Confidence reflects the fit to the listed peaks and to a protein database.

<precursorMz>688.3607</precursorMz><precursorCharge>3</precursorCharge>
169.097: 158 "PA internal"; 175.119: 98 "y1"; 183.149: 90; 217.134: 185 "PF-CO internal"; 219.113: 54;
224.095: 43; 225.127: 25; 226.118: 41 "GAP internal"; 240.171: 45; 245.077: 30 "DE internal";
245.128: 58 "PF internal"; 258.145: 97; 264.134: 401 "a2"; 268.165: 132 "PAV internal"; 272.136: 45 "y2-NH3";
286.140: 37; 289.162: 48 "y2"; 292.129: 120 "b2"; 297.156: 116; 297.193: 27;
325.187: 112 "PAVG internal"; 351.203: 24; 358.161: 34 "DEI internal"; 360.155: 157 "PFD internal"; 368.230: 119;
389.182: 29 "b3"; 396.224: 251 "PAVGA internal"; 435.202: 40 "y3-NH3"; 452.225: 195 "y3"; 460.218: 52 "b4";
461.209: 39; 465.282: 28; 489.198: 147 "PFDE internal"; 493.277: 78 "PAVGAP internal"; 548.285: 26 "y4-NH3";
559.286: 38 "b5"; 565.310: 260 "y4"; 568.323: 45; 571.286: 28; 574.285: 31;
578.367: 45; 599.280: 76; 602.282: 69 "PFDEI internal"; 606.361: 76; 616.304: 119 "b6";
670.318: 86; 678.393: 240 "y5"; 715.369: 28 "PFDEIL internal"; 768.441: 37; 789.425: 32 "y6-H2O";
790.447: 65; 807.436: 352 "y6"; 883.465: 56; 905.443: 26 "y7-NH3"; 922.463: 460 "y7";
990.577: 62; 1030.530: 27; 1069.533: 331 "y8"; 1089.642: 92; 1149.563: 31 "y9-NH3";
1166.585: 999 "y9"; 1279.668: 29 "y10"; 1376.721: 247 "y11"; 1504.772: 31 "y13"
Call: [Carbamidomethyl]-AYPAVGAPIPFDEILYNR
ID confidence: fair, 65%
Precursor neutral mass: 2062.060 Da

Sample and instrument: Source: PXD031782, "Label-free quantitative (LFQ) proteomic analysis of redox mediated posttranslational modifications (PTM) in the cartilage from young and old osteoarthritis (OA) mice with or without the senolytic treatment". Species of origin: Mus musculus. The sample: strain: C57BL/6; material: knee joint cartilage; health: osteoarthritis (anterior cruciate ligament transection). Digestion: trypsin. Instrument | Q Exactive HF.